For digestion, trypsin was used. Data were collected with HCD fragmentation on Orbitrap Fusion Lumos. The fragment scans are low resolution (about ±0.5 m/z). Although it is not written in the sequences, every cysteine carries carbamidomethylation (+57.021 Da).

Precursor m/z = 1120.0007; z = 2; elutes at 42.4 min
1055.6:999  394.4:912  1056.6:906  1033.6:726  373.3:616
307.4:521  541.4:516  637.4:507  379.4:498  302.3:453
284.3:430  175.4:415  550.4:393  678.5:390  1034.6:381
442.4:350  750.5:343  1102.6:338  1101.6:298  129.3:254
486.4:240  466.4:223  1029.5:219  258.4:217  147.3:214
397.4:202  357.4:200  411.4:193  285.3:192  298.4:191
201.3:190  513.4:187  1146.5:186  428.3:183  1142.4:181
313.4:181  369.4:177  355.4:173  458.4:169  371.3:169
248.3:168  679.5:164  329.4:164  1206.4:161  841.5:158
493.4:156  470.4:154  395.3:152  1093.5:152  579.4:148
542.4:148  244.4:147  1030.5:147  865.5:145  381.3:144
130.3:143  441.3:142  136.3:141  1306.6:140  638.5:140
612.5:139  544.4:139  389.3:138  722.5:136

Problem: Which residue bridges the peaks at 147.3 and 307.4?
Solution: A gap of 160.1 fits cysteine (C) with carbamidomethylation, residue mass 160.0.

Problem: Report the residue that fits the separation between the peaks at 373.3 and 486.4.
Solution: A difference of 113.1 is observed; it matches leucine or isoleucine (L/I), residue mass 113.1.

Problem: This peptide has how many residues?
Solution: It contains 20 residues.

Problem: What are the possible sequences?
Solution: DGEALYM(+15.99)HCLPADISGVSCK - very high, 99%

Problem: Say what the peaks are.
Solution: 394.4 [y3], 1033.6 [y10], 373.3 [b4], 307.4 [y2], 637.4 [y6], 302.3 [b3], 284.3 [b3-H2O], 550.4 [y5], 1034.6 [y10 13C], 750.5 [y7], 129.3 [y1-H2O], 486.4 [b5], 147.3 [y1], 355.4 [b4-H2O], 458.4 [a5], 493.4 [y4], 395.3 [y3 13C], 1093.5 [b9], 865.5 [y8], 136.3 [imm(Y)], 638.5 [y6 13C], 722.5 [y13 2+]

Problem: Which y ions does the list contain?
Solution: y1, y2, y3, y4, y5, y6, y7, y8, y10 and y13.

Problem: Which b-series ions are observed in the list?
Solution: b3, b4, b5 and b9.

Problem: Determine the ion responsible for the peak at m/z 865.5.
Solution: m/z 865.5 represents y8, namely the last 8 residues (DISGVSCK), charge 1+.

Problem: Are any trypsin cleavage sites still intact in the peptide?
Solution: No missed sites.